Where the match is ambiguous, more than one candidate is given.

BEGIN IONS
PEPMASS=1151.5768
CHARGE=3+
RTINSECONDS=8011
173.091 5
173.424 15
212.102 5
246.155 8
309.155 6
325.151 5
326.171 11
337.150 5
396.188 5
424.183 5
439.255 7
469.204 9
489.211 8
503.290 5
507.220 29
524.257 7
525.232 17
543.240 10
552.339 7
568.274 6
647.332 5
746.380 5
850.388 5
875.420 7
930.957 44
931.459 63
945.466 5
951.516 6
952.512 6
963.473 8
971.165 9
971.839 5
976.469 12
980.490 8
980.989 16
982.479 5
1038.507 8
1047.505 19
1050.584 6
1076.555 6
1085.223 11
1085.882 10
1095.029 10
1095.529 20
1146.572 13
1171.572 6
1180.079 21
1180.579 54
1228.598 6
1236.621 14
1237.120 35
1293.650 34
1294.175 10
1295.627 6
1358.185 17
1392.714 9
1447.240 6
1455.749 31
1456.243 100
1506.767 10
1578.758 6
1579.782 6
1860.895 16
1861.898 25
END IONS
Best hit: EAGPSTPVEILGLNDVPNAGEVFVATENEKEAR
Estimated confidence: 0.99
Molecular formula: C149H238N40O54 | Monoisotopic mass: 3451.7107 Da | Mass error: -0.6 ppm | Share of listed intensity explained: 78% | Bond coverage: 16 of 32
Peak labels: 1456.24 [y27²⁺ M+1] | 931.46 [y17²⁺ M+1] | 1180.58 [y22²⁺ M+1] | 930.96 [y17²⁺] | 1237.12 [y23²⁺ M+1] | 1293.65 [y11] | 1455.75 [y27²⁺] | 1861.90 [y17 M+1] | 1180.08 [y22²⁺] | 1095.53 [y20²⁺ M+1] | 1047.51 [y9] | 525.23 [b6-H2O] | 1860.90 [y17] | 980.99 [y18²⁺ M+1] | 1236.62 [y23²⁺] | 1146.57 [y10] | 976.47 [y8] | 326.17 [internal-PVE] | 1095.03 [y20²⁺] | 543.24 [b6] | 1392.71 [y12] | 469.20 [internal-PNAGE] | 963.47 [b10-H2O] | 980.49 [y18²⁺] | 246.16 [y2] | 439.26 [internal-PVEI] | 552.34 [internal-PVEIL] | 524.26 [y9²⁺] | 875.42 [y7] | 1578.76 [y14] | 1447.24 [y27-NH3²⁺] | 1171.57 [y22-NH3²⁺] | 1076.56 [b11-H2O] | 568.27 [internal-PNAGEV] | 337.15 [b4-H2O] | 746.38 [y6] | 424.18 [b5-H2O] | 503.29 [y4] | 173.09 [a2] | 850.39 [b9-H2O] | 647.33 [y11²⁺]

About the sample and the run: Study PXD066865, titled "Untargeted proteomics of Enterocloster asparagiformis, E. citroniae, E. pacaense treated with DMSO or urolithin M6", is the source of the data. Enzyme used for proteolysis: trypsin. Spectra were acquired on Orbitrap Fusion.